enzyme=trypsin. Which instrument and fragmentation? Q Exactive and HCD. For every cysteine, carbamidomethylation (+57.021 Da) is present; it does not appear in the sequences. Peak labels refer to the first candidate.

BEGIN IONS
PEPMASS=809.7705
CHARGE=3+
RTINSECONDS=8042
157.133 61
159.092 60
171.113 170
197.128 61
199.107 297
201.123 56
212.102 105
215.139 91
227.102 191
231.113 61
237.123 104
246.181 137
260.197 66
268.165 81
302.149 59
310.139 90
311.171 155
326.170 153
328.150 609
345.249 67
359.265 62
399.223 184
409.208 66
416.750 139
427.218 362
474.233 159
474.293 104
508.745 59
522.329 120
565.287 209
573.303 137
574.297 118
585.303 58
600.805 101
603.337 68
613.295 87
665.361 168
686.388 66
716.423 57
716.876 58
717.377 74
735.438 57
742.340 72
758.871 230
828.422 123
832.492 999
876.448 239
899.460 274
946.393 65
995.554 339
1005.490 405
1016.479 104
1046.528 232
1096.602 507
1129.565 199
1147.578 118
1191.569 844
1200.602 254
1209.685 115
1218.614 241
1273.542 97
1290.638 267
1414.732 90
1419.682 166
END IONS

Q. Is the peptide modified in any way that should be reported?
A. No, there is none to report.

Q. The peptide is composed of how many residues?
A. Length: 21 residues.

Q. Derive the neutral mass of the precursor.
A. From (m/z − 1.00728) × 3 we get 2426.290 Da.

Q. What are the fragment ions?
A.
* 260.197 = y2
* 359.265 = y3
* 522.329 = y4
* 735.438 = y6
* 832.492 = y7
* 416.750 = y7^2
* 995.554 = y8
* 1096.602 = y9
* 1209.685 = y10
* 215.139 = b2
* 665.361 = b6
* 828.422 = b7
* 899.460 = b8
* 1046.528 = b9
* 1147.578 = b10
* 574.297 = b10^2
* 1218.614 = b11
* 716.876 = b13^2
* 197.128 = b2-18
* 1129.565 = b10-18
* 565.287 = b10-18^2
* 1200.602 = b11-18
* 600.805 = b11-18^2
* 1414.732 = b13-18
* 201.123 = int TV
* 212.102 = int PN
* 311.171 = int PNV
* 474.233 = int YPNV
* 573.303 = int PNVYV
* 686.388 = int PNVYVL
* 717.377 = b13^2 iso1

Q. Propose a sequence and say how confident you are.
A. ITVDHVYAFTAITYPNVYVLK
Confidence: 99%
Likely interfering peptide: TPEVWECLEEVVK (2+, m/z 809.39): b2 199.107, y2 246.181, b3 328.150, y3 345.249, b4 427.218, y4 474.293, y5 603.337, b5 613.295, y6 716.423, b6 742.340, y7 876.448, y8 1005.490, y9 1191.569, b10 1273.542, y10 1290.638, y11 1419.682